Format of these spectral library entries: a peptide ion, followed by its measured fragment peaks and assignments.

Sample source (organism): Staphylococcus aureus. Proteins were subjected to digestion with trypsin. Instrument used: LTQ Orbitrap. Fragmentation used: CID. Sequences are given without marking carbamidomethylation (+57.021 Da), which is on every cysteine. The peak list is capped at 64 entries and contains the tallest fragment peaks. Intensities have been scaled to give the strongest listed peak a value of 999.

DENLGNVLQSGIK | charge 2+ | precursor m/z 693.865
359.12	184	b3
404.25	196	y4
444.21	87	a4
447.26	109	?
467.25	71	?
472.20	203	b4
532.31	238	y5
552.34	64	?
562.70	66	?
571.83	147	y11^2
580.33	612	?
603.81	193	?
607.96	55	?
626.24	57	b6-17
631.32	98	?
633.33	65	?
643.27	53	b6
643.75	118	?
645.39	519	y6
653.34	236	?
665.98	52	?
676.35	76	?
682.29	185	?
682.62	235	?
682.96	129	?
684.86	151	parent-18^2
685.35	321	parent-17^2
706.35	52	?
706.77	54	?
725.31	179	b7-17
742.34	184	b7
744.46	168	y7
746.38	285	?
751.86	54	?
752.36	67	?
757.84	106	?
760.36	62	?
760.61	143	?
760.87	455	?
776.37	54	?
777.39	63	?
793.39	80	?
808.82	63	?
810.41	81	?
813.89	55	?
814.38	107	?
817.41	169	?
838.39	131	b8-17
855.42	74	b8
858.51	158	y8
865.38	144	?
910.95	96	?
911.44	222	?
915.53	999	y9
921.92	61	?
933.39	60	?
966.46	102	b9-17
967.98	66	?
979.44	60	?
983.48	106	b9
1014.14	54	?
1028.61	136	y10
1173.41	68	?
1240.62	146	b12
Confidence: very strong, 99%

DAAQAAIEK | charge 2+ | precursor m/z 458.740
143.01	19	?
147.11	14	y1
159.08	50	a2
178.32	19	?
187.07	112	b2
190.98	24	?
213.09	18	?
232.01	65	?
233.02	43	?
235.07	37	?
250.02	193	?
258.11	119	b3
258.15	34	y2-18
265.98	35	?
276.16	58	y2
280.98	84	?
308.01	23	?
330.19	20	y6^2
336.12	27	?
338.02	14	?
352.03	999	?
365.71	140	y7^2
368.16	20	b4-18
384.00	31	?
386.17	75	b4
389.24	56	y3
400.00	22	?
401.01	220	?
401.23	15	y8^2
408.20	14	?
418.14	26	?
418.64	28	?
437.17	15	?
437.20	62	?
440.18	25	b5-17
441.03	111	?
441.18	84	?
442.00	41	?
446.21	35	?
446.54	28	?
448.20	56	?
449.17	24	?
449.21	43	?
449.74	102	parent-18^2
450.19	107	?
451.88	29	?
452.21	94	?
452.55	42	?
481.22	21	?
510.23	14	b6-18
528.24	42	b6
531.31	269	y5
537.38	25	?
582.26	55	?
641.33	36	b7
642.34	22	?
659.37	229	y6
665.30	46	?
675.31	16	?
683.31	73	?
700.34	33	?
730.41	334	y7
770.37	40	b8
785.30	104	?
Confidence: very strong, 99%

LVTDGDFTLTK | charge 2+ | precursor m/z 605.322
185.17	55	a2
210.03	40	?
210.82	14	?
213.16	95	b2
314.21	14	b3
360.34	14	?
402.52	29	?
403.02	35	?
403.52	57	?
411.22	19	b4-18
412.04	18	?
429.24	19	b4
462.29	19	y4
490.24	26	y9-18^2
499.25	106	y9^2
512.27	21	?
524.72	19	?
539.58	15	?
545.06	75	?
555.28	21	?
555.77	23	?
573.11	17	?
586.04	103	?
586.82	24	?
587.07	27	?
587.13	24	?
587.81	28	?
588.05	18	?
588.29	16	?
592.28	32	?
595.80	40	?
595.86	20	?
596.32	699	parent-18^2
597.67	28	?
597.87	37	?
598.06	23	?
618.83	30	?
620.28	16	?
652.63	21	?
658.30	42	?
658.64	38	?
658.97	40	?
690.65	23	?
695.99	29	?
734.37	24	?
738.71	18	?
744.37	19	?
748.38	25	?
748.88	27	?
768.86	24	?
773.38	22	?
777.39	27	?
778.40	35	?
781.41	92	y7
783.92	22	?
821.41	21	?
823.37	22	?
825.40	40	?
896.44	90	y8
963.48	20	?
980.47	22	?
997.48	999	y9
1007.60	39	?
1063.53	18	b10
Confidence: very strong, 99%

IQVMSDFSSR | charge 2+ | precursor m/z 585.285
178.05	28	?
186.09	111	?
210.03	37	?
225.12	22	b2-17
230.01	41	?
242.15	104	b2
285.16	182	?
302.53	350	?
303.53	34	?
337.07	32	?
338.05	28	?
341.22	49	b3
353.22	25	?
355.08	94	?
367.98	40	?
370.25	36	?
398.24	107	?
427.02	57	?
452.25	31	?
469.28	132	?
472.26	33	b4
495.04	103	?
511.04	55	?
516.25	25	?
523.29	65	?
523.62	33	?
525.25	21	?
528.74	32	y9^2
540.31	64	?
542.28	102	?
548.11	49	?
549.09	30	?
560.77	24	?
566.11	40	?
566.79	36	?
567.10	22	?
567.29	57	?
568.11	545	?
570.01	23	?
573.30	67	?
573.64	68	?
573.97	30	?
575.80	91	?
576.28	35	parent-18^2
576.78	42	parent-17^2
577.27	27	?
578.59	20	?
578.92	25	?
604.06	117	?
607.32	262	?
642.83	405	?
674.32	20	b6
678.35	666	?
698.31	118	y6
723.41	27	?
730.38	23	?
734.89	999	?
784.43	768	?
787.90	21	?
829.35	207	y7
924.43	37	?
926.47	20	?
928.42	565	y8
1004.48	31	?
Confidence: very strong, 99%